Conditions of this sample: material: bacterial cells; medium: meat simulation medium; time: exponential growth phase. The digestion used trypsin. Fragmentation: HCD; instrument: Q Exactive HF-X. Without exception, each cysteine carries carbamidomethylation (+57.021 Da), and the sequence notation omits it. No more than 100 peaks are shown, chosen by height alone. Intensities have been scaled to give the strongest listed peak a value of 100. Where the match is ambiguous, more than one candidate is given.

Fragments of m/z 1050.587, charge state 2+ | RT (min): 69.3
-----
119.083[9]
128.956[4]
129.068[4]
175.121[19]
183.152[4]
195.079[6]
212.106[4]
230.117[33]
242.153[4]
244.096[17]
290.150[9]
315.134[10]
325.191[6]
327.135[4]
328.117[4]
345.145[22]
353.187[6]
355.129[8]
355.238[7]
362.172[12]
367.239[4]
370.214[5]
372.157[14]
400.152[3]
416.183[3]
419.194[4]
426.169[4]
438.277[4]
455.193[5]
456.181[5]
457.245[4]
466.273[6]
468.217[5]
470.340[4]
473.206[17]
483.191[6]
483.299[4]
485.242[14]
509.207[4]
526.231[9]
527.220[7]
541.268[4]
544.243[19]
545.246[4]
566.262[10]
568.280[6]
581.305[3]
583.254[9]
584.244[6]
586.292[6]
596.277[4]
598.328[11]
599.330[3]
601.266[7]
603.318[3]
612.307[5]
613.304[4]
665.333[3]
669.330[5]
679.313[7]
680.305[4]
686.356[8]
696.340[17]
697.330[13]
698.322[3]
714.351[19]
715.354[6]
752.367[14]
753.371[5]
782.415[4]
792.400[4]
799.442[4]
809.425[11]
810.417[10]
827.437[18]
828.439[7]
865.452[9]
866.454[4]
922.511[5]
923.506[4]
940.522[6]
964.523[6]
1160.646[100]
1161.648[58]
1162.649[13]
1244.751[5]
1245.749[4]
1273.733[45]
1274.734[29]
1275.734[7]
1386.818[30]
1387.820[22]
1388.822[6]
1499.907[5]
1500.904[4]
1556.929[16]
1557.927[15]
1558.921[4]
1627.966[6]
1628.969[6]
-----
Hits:
#1 TQDQAGLIIPVVISVFEDR, probability 98%
Elemental formula: C94H154N24O30
Calculated mass: 2099.1263 Da
Matched intensity: 79%
Species: Brochothrix thermosphacta
Ion assignments:
- 175.121: y1
- 290.150: y2
- 419.194: y3
- 566.262: y4
- 665.333: y5
- 752.367: y6
- 865.452: y7
- 964.523: y8
- 1160.646: y10
- 1273.733: y11
- 1386.818: y12
- 1499.907: y13
- 1556.929: y14
- 1627.966: y15
- 230.117: b2
- 345.145: b3
- 473.206: b4
- 544.243: b5
- 601.266: b6
- 714.351: b7
- 827.437: b8
- 940.522: b9
- 212.106: b2-H2O
- 327.135: b3-H2O
- 328.117: b3-NH3
- 455.193: b4-H2O
- 456.181: b4-NH3
- 526.231: b5-H2O
- 527.220: b5-NH3
- 583.254: b6-H2O
- 584.244: b6-NH3
- 696.340: b7-H2O
- 697.330: b7-NH3
- 809.425: b8-H2O
- 810.417: b8-NH3
- 922.511: b9-H2O
- 686.356: a7
- 799.442: a8
- 129.068: int AG
- 242.153: int AGL
- 244.096: int QD
- 315.134: int DQA
- 355.238: int AGLI
- 370.214: int QAGL
- 372.157: int QDQ
- 545.246: b5 isotope
- 715.354: b7 isotope
- 753.371: y6 isotope
- 828.439: b8 isotope
- 866.454: y7 isotope
- 923.506: b9-H2O isotope
- 1161.648: y10 isotope
- 1162.649: y10 2nd isotope
- 1274.734: y11 isotope
- 1275.734: y11 2nd isotope
- 1387.820: y12 isotope
- 1388.822: y12 2nd isotope
- 1500.904: y13 isotope
- 1557.927: y14 isotope
- 1558.921: y14 2nd isotope
- 1628.969: y15 isotope